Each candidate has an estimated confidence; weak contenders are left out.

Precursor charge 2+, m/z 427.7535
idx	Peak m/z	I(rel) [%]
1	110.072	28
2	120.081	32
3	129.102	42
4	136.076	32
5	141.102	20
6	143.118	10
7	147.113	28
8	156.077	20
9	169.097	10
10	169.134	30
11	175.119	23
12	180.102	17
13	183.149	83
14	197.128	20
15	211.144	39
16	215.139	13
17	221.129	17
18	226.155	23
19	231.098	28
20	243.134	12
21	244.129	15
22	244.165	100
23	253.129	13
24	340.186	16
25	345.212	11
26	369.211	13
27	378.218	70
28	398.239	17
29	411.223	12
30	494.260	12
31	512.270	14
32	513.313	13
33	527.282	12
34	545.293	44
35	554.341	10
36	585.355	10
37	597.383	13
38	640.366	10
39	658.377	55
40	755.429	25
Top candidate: VPLEATPK
Estimated confidence: near certain, 99%
Other possibilities: none close
Mods: none; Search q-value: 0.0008; Protein match: Methylase involved in ubiquinone/menaquinone biosynthesis-like (Synpcc7942_0046, Q31S91); Protein positions: 24-31; Precursor neutral mass: 853.492 Da; Residues the ladder does not order: E4-A5
Peak assignments: y1-H2O+ = 129.102; y1+ = 147.113; a2+ = 169.134; internal PL-CO = 183.149; b2+ = 197.128; internal PL = 211.144; internal LE-CO = 215.139; y2-H2O+ = 226.155; internal LE = 243.134; y2+ = 244.165; internal PLE = 340.186; y3+ = 345.212; y7-H2O++ = 369.211; y7++ = 378.218; y4-H2O+ = 398.239; internal PLEA = 411.223; internal PLEAT = 512.270; y5-H2O+ = 527.282; y5+ = 545.293; y6-H2O+ = 640.366; y6+ = 658.377; y7+ = 755.429

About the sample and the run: The sample derives from Synechococcus elongatus PCC 7942 = FACHB-805. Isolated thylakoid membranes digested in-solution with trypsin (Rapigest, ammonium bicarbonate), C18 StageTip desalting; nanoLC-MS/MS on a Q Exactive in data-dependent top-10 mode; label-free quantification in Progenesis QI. Recorded for this sample: strain: PCC 7942; material: isolated thylakoid membranes; genotype: wild type; medium: BG11; treatment: growth light (40 µmol photons m-2 s-1); time: 14 days. Cleavage enzyme: trypsin. For these measurements the instrument was Q Exactive.